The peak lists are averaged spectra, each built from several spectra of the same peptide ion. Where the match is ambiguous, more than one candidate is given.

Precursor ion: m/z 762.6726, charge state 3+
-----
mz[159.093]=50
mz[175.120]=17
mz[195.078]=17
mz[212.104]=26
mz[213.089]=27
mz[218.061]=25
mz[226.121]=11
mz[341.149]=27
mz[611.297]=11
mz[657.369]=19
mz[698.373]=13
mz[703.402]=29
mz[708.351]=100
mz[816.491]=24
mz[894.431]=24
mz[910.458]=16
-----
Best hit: GC[+57.0215]VGAVDNTQENFWPSWYR (90%)
Mods: carbamidomethylation on C2 | Source protein: Uncharacterized protein YcbJ (ycbJ, P0AB03) | Position in protein: 131-149 | Protein's organism: Escherichia coli | Order not fixed by the main ion series: G1-C2, V3-F13, S16-Y18
Interpreted peaks:
159.09	W immonium
175.12	y1
218.06	b2
611.30	y4
708.35	y5
894.43	y6

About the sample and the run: The biological source of the sample is Escherichia coli. Ions fragmented via HCD.